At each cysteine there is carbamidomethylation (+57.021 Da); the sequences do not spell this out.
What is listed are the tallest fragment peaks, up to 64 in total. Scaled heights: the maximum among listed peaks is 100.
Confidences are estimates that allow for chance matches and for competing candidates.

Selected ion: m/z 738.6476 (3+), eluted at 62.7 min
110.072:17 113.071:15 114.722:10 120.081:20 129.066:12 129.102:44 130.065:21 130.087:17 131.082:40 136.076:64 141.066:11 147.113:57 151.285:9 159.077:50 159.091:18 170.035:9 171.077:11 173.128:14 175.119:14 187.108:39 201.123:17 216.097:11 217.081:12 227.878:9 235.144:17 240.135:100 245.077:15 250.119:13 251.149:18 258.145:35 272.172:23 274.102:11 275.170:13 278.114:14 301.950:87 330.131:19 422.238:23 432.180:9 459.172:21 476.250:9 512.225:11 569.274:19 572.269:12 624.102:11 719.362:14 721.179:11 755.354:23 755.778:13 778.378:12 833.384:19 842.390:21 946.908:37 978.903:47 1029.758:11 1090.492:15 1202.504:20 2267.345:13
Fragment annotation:
y1 +K 147.113
y2 +Q 275.170
y3 +F 422.238
y4 +M[Oxidation] 569.274
y5 +W 755.354
y6 +S 842.390
y10 1202.504
y16^2+ 978.903
b2 +GT 159.077
b3 +V 258.145
y1-18 129.102
y1-17 130.087
b2-18 141.066
b3-18 240.135
a2 131.082
internal TV-28 173.128
internal TV 201.123
internal DT 217.081
internal GYG 278.114
imm H 110.072
imm F 120.081
imm Y 136.076
imm W 159.091
Assignment: GTVYM[Oxidation]SHGYGSDTSWM[Oxidation]FQK, probability 99%
Modifications: oxidation on M5 and oxidation on M16; Explained intensity: 54%; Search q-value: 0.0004

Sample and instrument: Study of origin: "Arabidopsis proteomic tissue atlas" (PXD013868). The sample material stems from Arabidopsis thaliana. Experimental condition: strain: Columbia-0; genotype: wild type. Protease: trypsin. MS/MS on Q Exactive HF, fragmentation by HCD.